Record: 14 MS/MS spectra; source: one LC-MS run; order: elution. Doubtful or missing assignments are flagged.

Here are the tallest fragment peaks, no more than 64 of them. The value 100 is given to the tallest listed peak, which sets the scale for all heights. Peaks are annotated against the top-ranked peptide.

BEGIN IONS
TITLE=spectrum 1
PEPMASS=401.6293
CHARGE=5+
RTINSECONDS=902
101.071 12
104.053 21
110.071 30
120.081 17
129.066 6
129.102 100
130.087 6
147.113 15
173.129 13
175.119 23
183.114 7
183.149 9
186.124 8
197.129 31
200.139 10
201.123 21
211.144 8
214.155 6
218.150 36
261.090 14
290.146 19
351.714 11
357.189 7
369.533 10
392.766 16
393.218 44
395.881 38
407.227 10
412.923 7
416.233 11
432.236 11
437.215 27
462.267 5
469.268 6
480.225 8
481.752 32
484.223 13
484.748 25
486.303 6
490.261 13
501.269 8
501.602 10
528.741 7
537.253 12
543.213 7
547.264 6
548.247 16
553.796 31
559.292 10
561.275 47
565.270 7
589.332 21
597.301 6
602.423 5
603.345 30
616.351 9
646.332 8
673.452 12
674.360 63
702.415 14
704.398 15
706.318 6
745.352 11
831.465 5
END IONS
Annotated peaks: 101.071: imm. Q; 110.071: imm. H; 120.081: imm. F; 175.119: y1; 183.114: b2-NH3; 200.139: b2; 290.146: y2; 437.215: y3; 486.303: b5; 547.264: y4-H2O; 548.247: y4-NH3; 565.270: y4; 646.332: y11-NH3^2; 706.318: y6-NH3
Best candidate: KATGKPLVVHLHASQFDR
Est. probability: 90%
Monoisotopic mass: 2003.1065 Da | Precursor mass error: +1.8 ppm | Protein: starch synthase (Amuc_1869, B2UN72) | Protein's organism: Akkermansia muciniphila | Observed mass: 2003.110 Da

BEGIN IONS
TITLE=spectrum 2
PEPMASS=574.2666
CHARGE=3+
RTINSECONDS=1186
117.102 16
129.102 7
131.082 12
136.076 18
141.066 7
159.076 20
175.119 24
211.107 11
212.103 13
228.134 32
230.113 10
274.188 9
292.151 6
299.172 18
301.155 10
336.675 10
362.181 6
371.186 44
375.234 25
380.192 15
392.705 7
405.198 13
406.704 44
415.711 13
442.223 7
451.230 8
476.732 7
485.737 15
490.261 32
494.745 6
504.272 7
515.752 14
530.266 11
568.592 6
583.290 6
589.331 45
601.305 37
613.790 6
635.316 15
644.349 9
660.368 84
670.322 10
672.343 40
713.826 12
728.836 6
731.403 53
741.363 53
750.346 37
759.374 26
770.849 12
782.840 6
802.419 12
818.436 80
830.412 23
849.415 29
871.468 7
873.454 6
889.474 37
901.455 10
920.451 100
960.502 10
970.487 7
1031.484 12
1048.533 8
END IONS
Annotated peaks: 136.076: imm. Y; 175.119: y1; 405.198: y6^2; 568.592: prec-NH3^3; 713.826: y10-NH3^2; 770.849: y11-NH3^2
Best candidate: YNWRYEGERYER
Est. probability: 60%
Observed mass: 1719.778 Da
Probable second peptide in the scan: ARGASSAASAASAAVDTVR, 3+, precursor 573.63. Ions: 274.188: y2; 375.234: y3; 490.261: y4; 530.266: b6; 589.331: y5; 601.305: b7; 660.368: y6; 672.343: b8; 731.403: y7; 759.374: b9; 818.436: y8; 830.412: b10; 889.474: y9; 901.455: b11

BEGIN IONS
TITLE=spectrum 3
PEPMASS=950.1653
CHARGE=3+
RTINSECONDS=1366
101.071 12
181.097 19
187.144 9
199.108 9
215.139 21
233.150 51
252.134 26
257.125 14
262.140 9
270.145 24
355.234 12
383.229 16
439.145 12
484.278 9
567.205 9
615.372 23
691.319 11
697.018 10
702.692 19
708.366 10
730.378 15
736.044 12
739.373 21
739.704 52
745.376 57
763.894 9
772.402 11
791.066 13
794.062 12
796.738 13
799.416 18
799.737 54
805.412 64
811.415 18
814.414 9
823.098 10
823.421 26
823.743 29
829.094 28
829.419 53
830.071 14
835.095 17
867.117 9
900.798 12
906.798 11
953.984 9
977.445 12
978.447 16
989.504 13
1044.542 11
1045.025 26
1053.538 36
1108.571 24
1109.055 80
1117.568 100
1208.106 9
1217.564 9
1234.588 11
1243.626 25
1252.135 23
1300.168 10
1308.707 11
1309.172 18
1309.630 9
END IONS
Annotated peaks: 101.071: a1; 181.097: internal-PT-H2O; 199.108: internal-PT; 215.139: y2-H2O; 233.150: y2; 252.134: internal-PTA-H2O; 257.125: b2; 270.145: internal-PTA; 383.229: internal-PTAI; 484.278: internal-PTAIT; 615.372: y6; 691.319: internal-PHEAQQ; 763.894: b14-NH3^2; 772.402: b14^2; 829.419: y16^2; 953.984: b17^2; 989.504: b18^2; 1045.025: b19-NH3^2; 1053.538: b19^2; 1109.055: b20-NH3^2; 1117.568: b20^2; 1208.106: b22-NH3^2; 1243.626: b23-NH3^2; 1252.135: b23^2; 1300.168: b24-NH3^2
Best candidate: QQMTKLKVYAGASHPHEAQQPTAITL
Est. probability: 90%
Monoisotopic mass: 2847.4701 Da | Precursor mass error: +1.4 ppm | Protein: Large ribosomal subunit protein uL13 (rplM, B2URH4) | Protein's organism: Akkermansia muciniphila | Observed mass: 2847.474 Da

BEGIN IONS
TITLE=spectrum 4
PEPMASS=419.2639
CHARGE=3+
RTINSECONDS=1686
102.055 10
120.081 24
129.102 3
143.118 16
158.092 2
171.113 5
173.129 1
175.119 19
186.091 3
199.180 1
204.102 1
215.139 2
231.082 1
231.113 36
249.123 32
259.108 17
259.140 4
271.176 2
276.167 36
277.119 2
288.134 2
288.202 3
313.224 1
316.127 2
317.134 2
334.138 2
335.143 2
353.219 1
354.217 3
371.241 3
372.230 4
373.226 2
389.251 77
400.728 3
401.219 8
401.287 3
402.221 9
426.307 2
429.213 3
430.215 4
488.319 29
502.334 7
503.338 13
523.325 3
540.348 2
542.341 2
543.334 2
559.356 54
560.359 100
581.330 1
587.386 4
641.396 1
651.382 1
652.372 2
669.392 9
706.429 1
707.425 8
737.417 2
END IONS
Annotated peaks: 102.055: imm. E; 158.092: y1-NH3; 175.119: y1; 271.176: y2-NH3; 288.202: y2; 313.224: b3; 401.287: y3; 426.307: b4; 488.319: y4; 523.325: b5-NH3; 540.348: b5; 587.386: y5; 641.396: a6; 651.382: b6-H2O; 652.372: b6-NH3; 669.392: b6
Best candidate: KLALNEVSLIR
Est. probability: 90%
Monoisotopic mass: 1254.7660 Da | Precursor mass error: +3.1 ppm | Protein: NAD kinase (nadK, B2UQM1) | Protein's organism: Akkermansia muciniphila | Observed mass: 1254.770 Da
Probable second peptide in the scan: EFGLLTR, 2+, precursor 418.24. Ions: 276.167: y2; 277.119: b2; 334.138: b3; 389.251: y3; 502.334: y4; 559.356: y5

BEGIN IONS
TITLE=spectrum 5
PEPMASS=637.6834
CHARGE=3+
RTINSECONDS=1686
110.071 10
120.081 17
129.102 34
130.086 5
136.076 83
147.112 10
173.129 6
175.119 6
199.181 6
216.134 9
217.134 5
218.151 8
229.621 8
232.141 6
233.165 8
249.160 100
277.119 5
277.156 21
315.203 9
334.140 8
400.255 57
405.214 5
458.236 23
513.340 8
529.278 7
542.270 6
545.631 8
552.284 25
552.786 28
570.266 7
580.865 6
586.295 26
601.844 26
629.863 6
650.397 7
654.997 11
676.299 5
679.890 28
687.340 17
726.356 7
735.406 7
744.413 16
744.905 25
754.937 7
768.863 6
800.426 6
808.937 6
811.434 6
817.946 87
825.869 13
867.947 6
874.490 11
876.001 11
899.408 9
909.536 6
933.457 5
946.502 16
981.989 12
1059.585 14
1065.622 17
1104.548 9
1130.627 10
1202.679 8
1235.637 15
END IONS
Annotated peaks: 110.071: imm. H; 120.081: imm. F; 129.102: y1-H2O; 130.086: y1-NH3; 136.076: imm. Y; 147.112: y1; 249.160: a2; 277.119: internal-FE; 277.156: b2; 334.140: internal-FEG; 400.255: y4; 513.340: y5; 545.631: y15^3; 601.844: y11^2; 650.397: y6; 679.890: y13^2; 735.406: y14-H2O^2; 744.413: y14^2; 808.937: y15-H2O^2; 817.946: y15^2; 874.490: y16^2; 909.536: y8; 1065.622: y10; 1202.679: y11
Best candidate: YIFEGVHGVMKHLPGVK
Est. probability: 99%
Monoisotopic mass: 1910.0237 Da | Precursor mass error: +2.5 ppm | Protein: Iron-sulfur cluster carrier protein (Amuc_2037, B2UP76) | Protein's organism: Akkermansia muciniphila | Observed mass: 1910.028 Da
Probable second peptide in the scan: SKVPLKDELAKGEIIELTGAPEGR, 4+, precursor 638.36. Ions: 175.119: y1; 216.134: b2; 232.141: y2; 315.203: b3; 458.236: y4; 586.295: y6; 687.340: y7; 800.426: y8

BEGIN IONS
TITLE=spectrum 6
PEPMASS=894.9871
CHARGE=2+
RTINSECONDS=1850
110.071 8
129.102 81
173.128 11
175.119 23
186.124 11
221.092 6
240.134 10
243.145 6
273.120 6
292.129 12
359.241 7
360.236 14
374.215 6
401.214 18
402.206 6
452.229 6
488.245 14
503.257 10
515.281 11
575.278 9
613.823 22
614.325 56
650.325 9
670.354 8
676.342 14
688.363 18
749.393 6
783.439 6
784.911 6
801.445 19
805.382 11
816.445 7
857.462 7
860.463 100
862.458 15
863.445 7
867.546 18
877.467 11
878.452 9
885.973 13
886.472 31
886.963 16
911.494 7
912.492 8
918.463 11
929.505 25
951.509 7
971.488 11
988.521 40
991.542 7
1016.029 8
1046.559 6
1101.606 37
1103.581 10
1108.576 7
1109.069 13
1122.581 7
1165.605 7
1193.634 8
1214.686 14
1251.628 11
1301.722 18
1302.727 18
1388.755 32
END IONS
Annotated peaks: 175.119: y1; 186.124: internal-GK; 243.145: internal-GGK; 273.120: b4; 374.215: y3; 401.214: b5; 488.245: b6; 503.257: y4; 575.278: b7; 650.325: y5; 670.354: b8-H2O; 688.363: b8; 783.439: b9-H2O; 801.445: b9; 860.463: y7; 885.973: prec-H2O^2; 886.472: prec-NH3^2; 911.494: b10-H2O; 912.492: b10-H2O iso1; 929.505: b10; 971.488: y8-NH3; 988.521: y8; 1101.606: y9; 1214.686: y10; 1301.722: y11; 1302.727: y11 iso1; 1388.755: y12
Best candidate: TGGGKSSLLQPLFEQAR
Est. probability: 99%
Monoisotopic mass: 1787.9530 Da | Precursor mass error: +3.7 ppm | Protein: Sel1 domain protein repeat-containing protein (Amuc_2163, B2UPU2) | Protein's organism: Akkermansia muciniphila | Observed mass: 1787.960 Da

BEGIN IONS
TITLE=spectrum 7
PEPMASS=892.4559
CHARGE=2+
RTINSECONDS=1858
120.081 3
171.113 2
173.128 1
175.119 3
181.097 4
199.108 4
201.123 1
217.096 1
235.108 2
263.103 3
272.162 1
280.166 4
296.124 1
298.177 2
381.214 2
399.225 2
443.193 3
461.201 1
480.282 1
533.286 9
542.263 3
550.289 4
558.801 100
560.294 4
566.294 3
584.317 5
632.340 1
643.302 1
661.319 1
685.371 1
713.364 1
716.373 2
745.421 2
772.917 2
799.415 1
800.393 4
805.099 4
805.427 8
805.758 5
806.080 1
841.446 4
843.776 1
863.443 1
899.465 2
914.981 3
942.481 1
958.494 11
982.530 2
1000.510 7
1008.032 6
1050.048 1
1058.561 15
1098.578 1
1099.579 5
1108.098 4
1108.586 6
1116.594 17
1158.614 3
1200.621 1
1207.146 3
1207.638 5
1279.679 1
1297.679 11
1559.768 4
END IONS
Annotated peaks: 171.113: y2-H2O; 173.128: a2; 201.123: b2; 272.162: b3; 632.340: y6; 745.421: y7
Best candidate: SLAMEEGAHLLGRTEIG
Est. probability: 90%
Monoisotopic mass: 1782.8934 Da | Precursor mass error: +2.1 ppm | Protein: Polymer-forming cytoskeletal protein (Amuc_1317, B2URQ6) | Protein's organism: Akkermansia muciniphila | Observed mass: 1782.897 Da
Probable second peptide in the scan: FDPTVTVSFHLTVDPRKSDQMVR, 3+, precursor 892.46. Ions: 175.119: y1; 263.103: b2; 461.201: b4; 533.286: y4; 661.319: b6; 863.443: y7; 1116.594: y9; 1559.768: b14

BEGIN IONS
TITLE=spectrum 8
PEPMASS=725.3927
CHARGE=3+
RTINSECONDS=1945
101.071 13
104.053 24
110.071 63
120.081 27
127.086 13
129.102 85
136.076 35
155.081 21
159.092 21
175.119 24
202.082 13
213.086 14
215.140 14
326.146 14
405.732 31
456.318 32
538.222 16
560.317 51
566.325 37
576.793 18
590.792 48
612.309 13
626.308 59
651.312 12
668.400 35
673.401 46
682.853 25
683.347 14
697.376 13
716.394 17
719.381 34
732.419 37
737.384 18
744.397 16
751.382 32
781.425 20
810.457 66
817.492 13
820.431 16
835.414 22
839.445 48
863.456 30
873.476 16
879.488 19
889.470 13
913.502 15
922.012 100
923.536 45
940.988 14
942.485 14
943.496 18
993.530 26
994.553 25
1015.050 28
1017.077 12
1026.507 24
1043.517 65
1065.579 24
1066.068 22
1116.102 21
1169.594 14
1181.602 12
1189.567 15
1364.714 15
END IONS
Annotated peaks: 110.071: imm. H; 120.081: imm. F; 175.119: y1; 213.086: internal-PD; 215.140: a2; 405.732: y7^2; 560.317: y5; 566.325: y10^2; 590.792: b10^2; 626.308: b11^2; 673.401: y6; 682.853: b12^2; 697.376: y12^2; 719.381: prec-H2O^3; 751.382: b13^2; 781.425: b7; 810.457: y7; 923.536: y8; 1043.517: b9; 1364.714: b12
Best candidate: EIGIRPDFDHALHILNTGR
Est. probability: 90%
Monoisotopic mass: 2173.1392 Da | Precursor mass error: +7.8 ppm | Protein: Diacylglycerol kinase catalytic region (Amuc_1643, B2UM19) | Protein's organism: Akkermansia muciniphila | Observed mass: 2173.156 Da
Probable second peptide in the scan: KITIPDPNNIGPMTTWPPRKPGAIYMGGFRAPK, 5+, precursor 725.19. Ions: 456.318: b4; 668.400: b6; 732.419: y7; 863.456: y8

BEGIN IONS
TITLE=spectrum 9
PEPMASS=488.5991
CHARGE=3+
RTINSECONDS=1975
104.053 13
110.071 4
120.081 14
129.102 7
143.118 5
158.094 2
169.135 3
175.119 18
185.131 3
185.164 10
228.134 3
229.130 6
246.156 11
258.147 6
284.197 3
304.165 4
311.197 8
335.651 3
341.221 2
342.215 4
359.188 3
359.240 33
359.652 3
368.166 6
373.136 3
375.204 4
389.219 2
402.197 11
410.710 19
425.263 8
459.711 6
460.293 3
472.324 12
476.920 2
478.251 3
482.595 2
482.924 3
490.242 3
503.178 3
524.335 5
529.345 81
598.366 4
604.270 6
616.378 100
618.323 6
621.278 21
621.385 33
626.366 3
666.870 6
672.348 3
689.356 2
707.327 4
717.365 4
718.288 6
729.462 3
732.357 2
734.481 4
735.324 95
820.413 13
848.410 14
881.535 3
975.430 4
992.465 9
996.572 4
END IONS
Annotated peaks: 104.053: imm. M; 120.081: imm. F; 158.094: y1-NH3; 175.119: y1; 228.134: internal-NL; 229.130: y2-NH3; 246.156: y2; 258.147: internal-LSG; 284.197: internal-GLL; 342.215: y3-NH3; 359.188: b3; 359.240: y3; 359.652: b6-NH3^2; 368.166: b6^2; 459.711: b8-NH3^2; 472.324: y4; 482.595: prec-H2O^3; 482.924: prec-NH3^3; 490.242: internal-ARFD; 529.345: y5; 598.366: y6-H2O; 616.378: y6; 621.278: b5; 666.870: y12^2; 707.327: a6; 729.462: y7; 735.324: b6; 820.413: a7; 848.410: b7; 975.430: b9-NH3; 992.465: b9
Best candidate: MARFDNLSGLLAR
Est. probability: 99%
Monoisotopic mass: 1462.7715 Da | Precursor mass error: +2.7 ppm | Protein: Nicotinate-nucleotide adenylyltransferase (Amuc_2124, B2UPQ5) | Protein's organism: Akkermansia muciniphila | Observed mass: 1462.775 Da
Probable second peptide in the scan: LVQEDFLPVLHR, 3+, precursor 489.28. Ions: 341.221: b3; 425.263: y3; 621.385: y5; 732.357: b6; 881.535: y7

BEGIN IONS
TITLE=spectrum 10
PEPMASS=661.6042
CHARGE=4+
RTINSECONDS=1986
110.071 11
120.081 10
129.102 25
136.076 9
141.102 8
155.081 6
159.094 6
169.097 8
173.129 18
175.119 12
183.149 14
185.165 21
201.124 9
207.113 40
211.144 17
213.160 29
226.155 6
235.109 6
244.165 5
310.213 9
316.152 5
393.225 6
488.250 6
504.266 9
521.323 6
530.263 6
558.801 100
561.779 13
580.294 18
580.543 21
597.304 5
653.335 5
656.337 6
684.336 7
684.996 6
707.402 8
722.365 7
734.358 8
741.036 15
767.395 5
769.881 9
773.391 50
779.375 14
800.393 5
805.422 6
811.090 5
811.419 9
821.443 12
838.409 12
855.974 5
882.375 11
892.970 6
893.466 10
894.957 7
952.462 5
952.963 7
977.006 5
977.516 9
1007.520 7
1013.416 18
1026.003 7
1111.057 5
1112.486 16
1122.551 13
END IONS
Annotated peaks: 110.071: imm. H; 120.081: imm. F; 175.119: y1; 185.165: a2; 213.160: b2; 310.213: internal-VLP; 530.263: y4-NH3; 580.294: y20^4; 580.543: y20^4 iso1; 684.336: y17^3; 734.358: y12^2; 741.036: y19^3; 769.881: y13^2; 773.391: y20^3; 811.090: y21^3; 811.419: y21^3 iso1; 838.409: y14^2; 894.957: y15^2; 952.462: y16^2; 952.963: y16^2 iso1; 1026.003: y17^2; 1111.057: y19^2
Best candidate: LVLPGLFDIHAHLCQPGREDKER
Est. probability: 70%
Alternatives: LVLPGLFDLHAHLCQPGREDKER (20%)
Leucine and isoleucine cannot be told apart here.
Observed mass: 2642.388 Da

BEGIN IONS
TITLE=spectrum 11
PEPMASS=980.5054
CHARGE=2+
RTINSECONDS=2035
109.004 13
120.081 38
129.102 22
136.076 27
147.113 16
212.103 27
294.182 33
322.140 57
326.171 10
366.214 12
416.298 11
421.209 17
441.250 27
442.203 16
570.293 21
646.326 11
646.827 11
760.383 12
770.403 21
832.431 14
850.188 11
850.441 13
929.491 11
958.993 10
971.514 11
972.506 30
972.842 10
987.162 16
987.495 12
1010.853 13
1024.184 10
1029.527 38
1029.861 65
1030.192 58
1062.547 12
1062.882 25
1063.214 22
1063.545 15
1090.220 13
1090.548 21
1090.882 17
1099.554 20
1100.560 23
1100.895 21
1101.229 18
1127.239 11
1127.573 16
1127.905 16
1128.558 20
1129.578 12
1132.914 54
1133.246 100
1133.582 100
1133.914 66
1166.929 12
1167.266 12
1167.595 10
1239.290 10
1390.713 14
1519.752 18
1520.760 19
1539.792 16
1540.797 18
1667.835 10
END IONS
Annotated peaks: 120.081: imm. F; 129.102: y1-H2O; 136.076: imm. Y; 147.113: y1; 294.182: y2; 322.140: b3; 421.209: b4; 441.250: y3; 570.293: y4; 646.326: b12^2; 646.827: b12^2 iso1; 760.383: b14^2; 770.403: y13^2; 832.431: b8; 929.491: b9; 1390.713: b13; 1519.752: b14; 1520.760: b14 iso1; 1539.792: y13; 1540.797: y13 iso1
Best candidate: TGYVPGRTPAQYVEFFK
Est. probability: 99%
Monoisotopic mass: 1958.9890 Da | Precursor mass error: +3.7 ppm | Protein: Thioredoxin domain-containing protein (Amuc_2057, B2UP96) | Protein's organism: Akkermansia muciniphila | Observed mass: 1958.996 Da

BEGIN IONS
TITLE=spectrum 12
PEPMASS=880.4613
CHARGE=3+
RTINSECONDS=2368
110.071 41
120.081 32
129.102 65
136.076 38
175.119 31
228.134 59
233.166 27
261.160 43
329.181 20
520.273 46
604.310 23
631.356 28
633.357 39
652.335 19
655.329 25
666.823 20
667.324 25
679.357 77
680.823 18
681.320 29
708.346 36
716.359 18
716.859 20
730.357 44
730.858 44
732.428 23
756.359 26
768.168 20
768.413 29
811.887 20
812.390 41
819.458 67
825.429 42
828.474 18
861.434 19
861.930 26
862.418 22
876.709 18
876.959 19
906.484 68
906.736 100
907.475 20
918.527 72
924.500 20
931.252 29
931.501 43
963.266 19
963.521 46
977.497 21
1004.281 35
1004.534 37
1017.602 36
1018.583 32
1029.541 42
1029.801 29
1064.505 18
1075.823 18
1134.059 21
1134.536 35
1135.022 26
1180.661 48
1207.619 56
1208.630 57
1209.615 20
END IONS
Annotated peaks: 120.081: imm. F; 129.102: y1-H2O; 136.076: imm. Y; 261.160: y3; 520.273: y6; 631.356: y13-H2O^2; 633.357: y7; 680.823: b11^2; 681.320: b11^2 iso1; 708.346: b5; 730.357: b12^2; 730.858: b12^2 iso1; 732.428: y8; 811.887: b13^2; 819.458: y9; 861.434: b14^2; 861.930: b14^2 iso1; 918.527: y10; 1017.602: y11; 1180.661: y12; 1209.615: b22-H2O^2
Best candidate: MREYKPYTSGFVYVVSVLGTTGGK
Est. probability: 90%
Monoisotopic mass: 2638.3465 Da | Precursor mass error: +5.9 ppm | Protein: Tryptophan synthase alpha chain (trpA, B2ULH0) | Protein's organism: Akkermansia muciniphila | Observed mass: 2638.362 Da

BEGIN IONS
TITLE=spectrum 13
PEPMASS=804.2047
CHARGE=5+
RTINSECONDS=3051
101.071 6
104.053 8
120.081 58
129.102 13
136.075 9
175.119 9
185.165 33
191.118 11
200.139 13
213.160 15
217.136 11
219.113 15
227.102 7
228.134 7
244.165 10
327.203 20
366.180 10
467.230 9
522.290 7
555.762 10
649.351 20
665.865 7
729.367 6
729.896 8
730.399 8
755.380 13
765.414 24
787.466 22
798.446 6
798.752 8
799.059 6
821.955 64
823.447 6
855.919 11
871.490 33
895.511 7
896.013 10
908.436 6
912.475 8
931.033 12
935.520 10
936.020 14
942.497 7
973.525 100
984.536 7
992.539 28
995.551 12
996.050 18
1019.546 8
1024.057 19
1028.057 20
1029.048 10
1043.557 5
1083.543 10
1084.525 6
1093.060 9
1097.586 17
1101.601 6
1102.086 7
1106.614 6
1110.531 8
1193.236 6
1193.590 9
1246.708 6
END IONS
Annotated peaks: 101.071: imm. Q; 104.053: imm. M; 120.081: imm. F; 175.119: y1; 185.165: a2; 191.118: internal-FA-CO; 200.139: internal-NL-CO; 213.160: b2; 219.113: internal-FA; 228.134: internal-NL; 327.203: b3; 665.865: y10^2; 729.896: y11^2; 730.399: y11^2 iso1; 755.380: b8-NH3; 765.414: y12^2; 821.955: y13^2; 871.490: y14^2; 908.436: b18^2; 935.520: y15^2; 936.020: y15^2 iso1; 992.539: y16^2; 1019.546: y17-NH3^2; 1028.057: y17^2; 1101.601: y18^2
Best candidate: LVNLGCATGHPSFVMSNSFANQVLAQLELWNTRKDR
Est. probability: 90%
Monoisotopic mass: 4016.0149 Da | Precursor mass error: -6.9 ppm | Protein: Adenosylhomocysteinase (ahcY, B2UR10) | Protein's organism: Akkermansia muciniphila | Observed mass: 4015.987 Da

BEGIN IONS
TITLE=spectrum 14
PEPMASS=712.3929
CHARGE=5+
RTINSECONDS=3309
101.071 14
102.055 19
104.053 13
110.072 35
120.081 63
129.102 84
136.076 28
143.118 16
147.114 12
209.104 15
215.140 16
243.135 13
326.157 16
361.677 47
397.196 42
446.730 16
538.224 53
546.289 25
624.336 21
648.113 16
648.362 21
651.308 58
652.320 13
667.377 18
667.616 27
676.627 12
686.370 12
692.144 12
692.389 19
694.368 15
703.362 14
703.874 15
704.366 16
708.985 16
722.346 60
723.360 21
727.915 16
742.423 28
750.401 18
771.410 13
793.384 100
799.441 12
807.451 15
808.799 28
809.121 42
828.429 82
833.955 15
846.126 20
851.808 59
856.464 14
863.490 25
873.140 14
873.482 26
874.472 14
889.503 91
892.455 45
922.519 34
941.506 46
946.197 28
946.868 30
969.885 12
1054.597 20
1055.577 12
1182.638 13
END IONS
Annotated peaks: 101.071: imm. Q; 102.055: imm. E; 110.072: imm. H; 120.081: imm. F; 129.102: y1-H2O; 147.114: y1; 209.104: b2; 215.140: internal-LE-CO; 243.135: internal-LE; 326.157: b6^2; 361.677: b7^2; 397.196: b8^2; 446.730: b9^2; 538.224: b5; 624.336: y6; 651.308: b6; 708.985: prec-NH3^5; 722.346: b7; 771.410: y7; 793.384: b8; 808.799: y23^3; 828.429: y8; 851.808: y24^3; 873.140: b25^3; 873.482: b25^3 iso1; 874.472: b17^2; 889.503: y25^3; 892.455: b9; 922.519: y26^3; 941.506: y9; 946.197: y27^3; 969.885: y28^3; 1054.597: y10; 1182.638: y11
Best candidate: HAEEALAAVLESIKEGVKESGKVQIIGFGTFATK
Est. probability: 90%
Monoisotopic mass: 3556.9141 Da | Precursor mass error: +3.9 ppm | Protein: Histone family protein DNA-binding protein (Amuc_1896, B2UNJ4) | Protein's organism: Akkermansia muciniphila | Observed mass: 3556.928 Da

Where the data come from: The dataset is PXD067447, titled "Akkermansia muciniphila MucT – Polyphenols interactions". This sample is of Akkermansia muciniphila ATCC BAA-835 origin. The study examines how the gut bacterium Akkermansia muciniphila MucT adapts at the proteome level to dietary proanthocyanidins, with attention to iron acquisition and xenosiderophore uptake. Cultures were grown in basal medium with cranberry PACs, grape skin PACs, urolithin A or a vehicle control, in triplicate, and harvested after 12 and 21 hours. Experimental condition: strain: MucT (ATCC BAA-835); material: cells; medium: basal medium; treatment: vehicle control; time: 21 h. Peptides were produced with trypsin as the protease. Measured on Orbitrap Exploris 480 (HCD).